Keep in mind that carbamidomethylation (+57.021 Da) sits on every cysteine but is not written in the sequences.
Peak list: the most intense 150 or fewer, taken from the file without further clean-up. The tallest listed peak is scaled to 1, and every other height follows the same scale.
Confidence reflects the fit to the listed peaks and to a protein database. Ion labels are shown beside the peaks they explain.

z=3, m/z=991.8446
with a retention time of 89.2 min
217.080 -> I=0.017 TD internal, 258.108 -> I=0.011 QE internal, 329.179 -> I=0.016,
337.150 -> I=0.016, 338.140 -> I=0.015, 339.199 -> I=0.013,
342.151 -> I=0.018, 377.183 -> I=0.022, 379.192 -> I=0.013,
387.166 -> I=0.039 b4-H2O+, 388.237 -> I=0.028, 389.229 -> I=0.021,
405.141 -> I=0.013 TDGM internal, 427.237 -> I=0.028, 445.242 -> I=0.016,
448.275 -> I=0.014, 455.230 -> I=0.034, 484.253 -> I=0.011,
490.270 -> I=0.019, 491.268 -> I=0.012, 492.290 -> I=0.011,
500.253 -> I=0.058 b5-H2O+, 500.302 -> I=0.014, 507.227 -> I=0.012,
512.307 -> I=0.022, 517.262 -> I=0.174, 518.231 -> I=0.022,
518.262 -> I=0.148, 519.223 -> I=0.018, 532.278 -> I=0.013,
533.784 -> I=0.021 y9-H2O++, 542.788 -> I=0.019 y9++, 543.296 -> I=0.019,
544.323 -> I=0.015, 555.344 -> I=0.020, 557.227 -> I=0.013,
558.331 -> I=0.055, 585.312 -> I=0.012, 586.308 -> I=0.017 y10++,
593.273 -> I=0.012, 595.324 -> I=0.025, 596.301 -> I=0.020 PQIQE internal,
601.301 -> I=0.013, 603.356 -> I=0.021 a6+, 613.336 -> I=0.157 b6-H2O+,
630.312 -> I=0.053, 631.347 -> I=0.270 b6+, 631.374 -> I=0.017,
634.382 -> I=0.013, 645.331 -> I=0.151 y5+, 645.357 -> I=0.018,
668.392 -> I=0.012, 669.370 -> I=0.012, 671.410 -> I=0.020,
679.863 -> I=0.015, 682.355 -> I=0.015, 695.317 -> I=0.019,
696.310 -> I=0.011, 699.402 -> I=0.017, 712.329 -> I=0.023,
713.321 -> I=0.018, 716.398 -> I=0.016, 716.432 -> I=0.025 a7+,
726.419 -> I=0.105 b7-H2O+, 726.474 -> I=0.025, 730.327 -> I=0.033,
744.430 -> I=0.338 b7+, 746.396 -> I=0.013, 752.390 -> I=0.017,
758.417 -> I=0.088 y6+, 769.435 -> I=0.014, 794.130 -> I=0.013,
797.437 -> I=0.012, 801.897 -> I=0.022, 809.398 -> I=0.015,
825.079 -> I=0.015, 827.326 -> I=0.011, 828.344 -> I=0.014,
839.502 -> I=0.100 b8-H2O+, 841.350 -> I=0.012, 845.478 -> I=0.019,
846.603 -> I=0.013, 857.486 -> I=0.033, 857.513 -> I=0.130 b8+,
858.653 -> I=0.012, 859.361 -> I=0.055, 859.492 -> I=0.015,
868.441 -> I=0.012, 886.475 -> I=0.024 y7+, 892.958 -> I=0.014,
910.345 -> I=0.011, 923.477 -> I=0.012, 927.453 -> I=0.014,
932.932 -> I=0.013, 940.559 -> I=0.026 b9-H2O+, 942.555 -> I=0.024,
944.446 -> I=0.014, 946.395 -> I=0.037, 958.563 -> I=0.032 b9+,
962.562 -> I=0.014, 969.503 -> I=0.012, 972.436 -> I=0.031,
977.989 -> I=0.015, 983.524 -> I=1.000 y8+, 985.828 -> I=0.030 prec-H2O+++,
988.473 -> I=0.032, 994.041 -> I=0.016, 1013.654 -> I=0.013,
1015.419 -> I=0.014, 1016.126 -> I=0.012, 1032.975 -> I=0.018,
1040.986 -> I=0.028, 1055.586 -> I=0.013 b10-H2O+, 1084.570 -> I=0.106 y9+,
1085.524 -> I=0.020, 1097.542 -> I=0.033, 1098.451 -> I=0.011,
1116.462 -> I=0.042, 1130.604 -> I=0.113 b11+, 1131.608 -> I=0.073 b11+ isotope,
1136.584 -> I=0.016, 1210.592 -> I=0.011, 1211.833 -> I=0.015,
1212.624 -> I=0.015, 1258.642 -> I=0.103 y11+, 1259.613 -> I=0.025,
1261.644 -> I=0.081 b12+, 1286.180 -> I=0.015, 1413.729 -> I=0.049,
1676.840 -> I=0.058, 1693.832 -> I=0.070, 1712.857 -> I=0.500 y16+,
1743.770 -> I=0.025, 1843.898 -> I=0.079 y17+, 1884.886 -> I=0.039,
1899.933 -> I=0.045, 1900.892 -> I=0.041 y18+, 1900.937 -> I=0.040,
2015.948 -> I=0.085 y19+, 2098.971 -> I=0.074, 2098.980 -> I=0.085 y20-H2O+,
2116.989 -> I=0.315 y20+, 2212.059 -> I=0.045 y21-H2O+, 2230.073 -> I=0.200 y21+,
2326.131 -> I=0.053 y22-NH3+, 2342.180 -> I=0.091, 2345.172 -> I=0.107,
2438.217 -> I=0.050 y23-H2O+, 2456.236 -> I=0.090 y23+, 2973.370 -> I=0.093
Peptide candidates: {"SVSMIILLTDGMPNSGVSSTPQIQENVR": "very strong"}
Chemical formula: C125H213N35O44S2
Precursor error: +5.8 ppm
Intensity explained: 63%
Cleavages seen: 15 of 27
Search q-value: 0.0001
Precursor neutral mass: 2972.512 Da

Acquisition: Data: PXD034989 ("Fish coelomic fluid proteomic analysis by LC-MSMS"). Proteolytic enzyme: trypsin. Run on timsTOF Pro.